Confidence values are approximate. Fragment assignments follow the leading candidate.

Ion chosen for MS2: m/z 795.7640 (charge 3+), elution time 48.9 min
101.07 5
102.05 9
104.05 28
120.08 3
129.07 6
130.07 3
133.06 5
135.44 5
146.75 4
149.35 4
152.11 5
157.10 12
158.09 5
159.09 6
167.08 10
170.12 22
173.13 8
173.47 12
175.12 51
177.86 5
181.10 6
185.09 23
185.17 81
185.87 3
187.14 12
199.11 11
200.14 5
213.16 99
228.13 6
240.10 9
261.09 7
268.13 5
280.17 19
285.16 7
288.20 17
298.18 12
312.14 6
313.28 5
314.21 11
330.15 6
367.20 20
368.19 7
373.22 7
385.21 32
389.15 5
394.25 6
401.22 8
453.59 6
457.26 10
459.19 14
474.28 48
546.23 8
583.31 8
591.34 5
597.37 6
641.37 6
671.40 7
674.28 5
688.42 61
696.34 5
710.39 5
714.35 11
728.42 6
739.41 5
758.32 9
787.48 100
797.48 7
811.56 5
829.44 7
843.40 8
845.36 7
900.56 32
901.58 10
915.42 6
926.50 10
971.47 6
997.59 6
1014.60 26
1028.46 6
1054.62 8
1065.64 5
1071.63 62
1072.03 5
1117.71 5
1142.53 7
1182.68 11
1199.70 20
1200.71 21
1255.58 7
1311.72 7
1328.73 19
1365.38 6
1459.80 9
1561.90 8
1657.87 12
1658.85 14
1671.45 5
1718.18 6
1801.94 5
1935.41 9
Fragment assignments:
  787.48 y5
  213.16 b2
  185.17 a2
  1071.63 y8
  688.42 y4
  175.12 y1
  474.28 y3
  385.21 internal PSLS
  900.56 y6
  104.05 immonium M
  1014.60 y7
  185.09 internal PS
  1200.71 y9 iso1
  1199.70 y9
  280.17 internal PSL-18
  1328.73 y10
  288.20 y2
  459.19 internal PTME
  298.18 internal PSL
  1657.87 y13
  157.10 internal PS-28
  314.21 internal VK[hydroxyisobutyryl]
  1182.68 y9-17
  199.11 internal PT
  167.08 internal PS-18
  926.50 b9
  457.26 y3-17
  102.05 immonium E
  1459.80 y11
  1054.62 y8-17
  401.22 internal K[hydroxyisobutyryl]W
  583.31 internal PSLSPT
  829.44 y13^2
  1311.72 y10-17
  373.22 internal K[hydroxyisobutyryl]W-28
  285.16 internal GNI
  671.40 y4-17
  261.09 internal ME
  181.10 internal PT-18
  228.13 internal NI
  728.42 b7
  394.25 y5^2
  997.59 y7-17
  330.15 internal PTM
  159.09 immonium W
  312.14 internal PTM-18
  641.37 b6
  710.39 b7-18
  158.09 y1-17
  101.07 immonium Q
  200.14 internal NI-28
Putative peptide: VLMPSLSPTMEQGNIVK[hydroxyisobutyryl]WLR
Probability: 0.90
Modifications: hydroxyisobutyrylation on K17
Theoretical neutral mass: 2384.2596 Da
Error: +4.4 ppm
Explained intensity: 75%
Backbone bonds with an ion: 14 of 19
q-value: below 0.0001
Protein match: Pyruvate dehydrogenase protein X component, mitochondrial (Pdhx, Q8BKZ9)
Position in protein: 59-78
Species: Mus musculus
Precursor neutral mass: 2384.270 Da
Order taken from the database: V1-L2, M3-L6, P8-T9

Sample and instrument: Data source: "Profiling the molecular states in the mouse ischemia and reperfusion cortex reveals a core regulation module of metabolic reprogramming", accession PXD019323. The sample is from Mus musculus. The study examines how lactate accumulating during the ischemia stage of ischemic stroke affects brain injury through protein lysine lactylation. Label-free proteome and lactylproteome profiling compared mouse ischemic cortex from sham mice, mice after 6 h ischemia, and mice after 1.5 h ischemia plus 24 h reperfusion, with three replicates per group. Proteolysis was carried out with trypsin. The spectra come from Q Exactive Plus, and fragmentation was by HCD.